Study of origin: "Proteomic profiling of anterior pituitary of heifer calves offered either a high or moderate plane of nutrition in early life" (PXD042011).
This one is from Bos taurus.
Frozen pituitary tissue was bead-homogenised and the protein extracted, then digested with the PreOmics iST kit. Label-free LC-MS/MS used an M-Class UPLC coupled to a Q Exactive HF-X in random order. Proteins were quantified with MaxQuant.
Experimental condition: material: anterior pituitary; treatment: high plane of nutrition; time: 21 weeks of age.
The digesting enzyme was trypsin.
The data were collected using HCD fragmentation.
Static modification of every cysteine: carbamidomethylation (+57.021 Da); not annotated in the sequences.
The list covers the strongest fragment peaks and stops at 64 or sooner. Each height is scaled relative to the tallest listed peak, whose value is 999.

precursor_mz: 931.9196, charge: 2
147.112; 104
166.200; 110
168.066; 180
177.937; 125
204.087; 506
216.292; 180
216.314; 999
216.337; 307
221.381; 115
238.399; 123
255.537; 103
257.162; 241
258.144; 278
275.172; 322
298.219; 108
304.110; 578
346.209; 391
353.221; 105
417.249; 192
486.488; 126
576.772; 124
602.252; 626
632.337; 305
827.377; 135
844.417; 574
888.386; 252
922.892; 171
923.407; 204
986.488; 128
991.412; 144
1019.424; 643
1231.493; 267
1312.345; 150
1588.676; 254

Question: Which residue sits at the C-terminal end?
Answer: Lysine, K.

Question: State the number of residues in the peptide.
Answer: 17 residues.

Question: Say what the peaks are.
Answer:
147.112,y1
275.172,y2
346.209,y3
417.249,y4
632.337,y6
844.417,y8
602.252,b5
888.386,b8
1019.424,b9
1231.493,b11
1588.676,b15
257.162,y2-H2O
258.144,y2-NH3
827.377,y8-NH3
923.407,precursor-NH3^2

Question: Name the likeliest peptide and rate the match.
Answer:
#1 ERNSDQASMPDNTAAQK | 99%

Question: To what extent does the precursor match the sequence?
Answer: Against the calculated m/z of 931.9185, the error is +1.2 ppm.

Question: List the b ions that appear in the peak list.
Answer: b5, b8, b9, b11 and b15.

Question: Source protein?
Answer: Myosin-9 (MYH9, F1MQ37), residues 357 to 373.

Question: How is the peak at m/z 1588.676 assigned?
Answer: m/z 1588.676 = b15; the first 15 residues (ERNSDQASMPDNTAA), charge 1+.